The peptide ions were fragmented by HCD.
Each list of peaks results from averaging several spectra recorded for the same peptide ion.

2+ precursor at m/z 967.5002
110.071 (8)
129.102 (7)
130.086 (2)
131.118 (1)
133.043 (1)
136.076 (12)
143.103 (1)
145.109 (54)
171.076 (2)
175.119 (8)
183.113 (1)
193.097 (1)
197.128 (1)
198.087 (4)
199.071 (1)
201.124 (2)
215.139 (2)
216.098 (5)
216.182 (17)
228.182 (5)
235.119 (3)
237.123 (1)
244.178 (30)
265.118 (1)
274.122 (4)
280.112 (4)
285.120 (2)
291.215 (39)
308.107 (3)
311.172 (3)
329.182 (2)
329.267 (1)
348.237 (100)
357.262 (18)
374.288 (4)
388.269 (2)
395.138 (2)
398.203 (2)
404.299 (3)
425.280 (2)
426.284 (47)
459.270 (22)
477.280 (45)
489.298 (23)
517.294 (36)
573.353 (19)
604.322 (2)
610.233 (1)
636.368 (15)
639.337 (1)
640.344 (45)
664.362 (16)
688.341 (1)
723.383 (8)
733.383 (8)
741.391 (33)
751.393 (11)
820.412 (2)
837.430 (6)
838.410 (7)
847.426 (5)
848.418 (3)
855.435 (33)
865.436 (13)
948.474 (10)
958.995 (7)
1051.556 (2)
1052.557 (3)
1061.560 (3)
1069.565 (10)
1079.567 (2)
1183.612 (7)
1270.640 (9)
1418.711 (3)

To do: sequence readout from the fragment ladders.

The 2+ precursor ion, m/z 967.5002, has neutral mass 1932.986 Da.

Starting from water plus a proton (19.018), the y series reads from the C-terminus:
y1 291.215: +272.197 = K(+144.10)
y2 348.237: +57.022 = G
y3 477.280: +129.043 = E
y4 640.344: +163.064 = Y
y5 741.391: +101.047 = T
y6 855.435: +114.044 = N
y8 1069.565: +214.130 = a gap that may be L/I + T (this step gives no order)
y9 1183.612: +114.047 = N
y10 1270.640: +87.028 = S
Step from the last y ion to MH+: 663.35 = an unread stretch

b series, reading in from the N-terminus, initial value a proton (1.007):
b1 244.178: +243.171 = V with the terminal +144.10
b2 357.262: +113.084 = L/I
b? 517.294: +160.032 = a gap that may be C + G (this step gives no order)
b? 664.362: +147.068 = F
b? 751.393: +87.031 = S
b? 865.436: +114.043 = N
b? 1079.567: +214.131 = a gap that may be L/I + T (this step gives no order)

Sequence with mass gaps: (+144.10)-VL[gap 160.032]FSN[gap 214.131]NTYEGK(+144.10). Any L could be I.

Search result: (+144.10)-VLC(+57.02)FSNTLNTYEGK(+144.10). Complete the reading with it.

C(+57.02) accounts for the 160.032 gap (calc. 160.031).
TL accounts for the 214.131 gap (calc. 214.132).
The peptide's calculated mass is 1932.986 Da.

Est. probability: 0.99
Peak labels: 291.215 (y1); 348.237 (y2); 477.280 (y3); 640.344 (y4); 741.391 (y5); 855.435 (y6); 1069.565 (y8); 1183.612 (y9); 1270.640 (y10); 244.178 (b1); 357.262 (b2); 517.294 (b3); 664.362 (b4); 751.393 (b5); 865.436 (b6); 1079.567 (b8); 459.270 (y3-H2O); 723.383 (y5-H2O); 837.430 (y6-H2O); 838.410 (y6-NH3); 1051.556 (y8-H2O); 733.383 (b5-H2O); 847.426 (b6-H2O); 848.418 (b6-NH3); 948.474 (b7-H2O); 1061.560 (b8-H2O); 216.182 (a1); 329.267 (a2); 489.298 (a3); 636.368 (a4); 958.995 (prec-NH3²⁺); 197.128 (internal-TL-H2O); 198.087 (internal-NT-H2O); 215.139 (internal-TL); 216.098 (internal-NT); 237.123 (internal-TY-CO); 265.118 (internal-TY); 274.122 (internal-LC(+57.02)); 280.112 (internal-C(+57.02)F-CO); 308.107 (internal-C(+57.02)F); 311.172 (internal-NTL-H2O); 329.182 (internal-NTL); 395.138 (internal-C(+57.02)FS); 133.043 (imm(C(cam))); 136.076 (imm(Y)); 145.109 (whole tag); 1052.557 (y8-H2O isotope)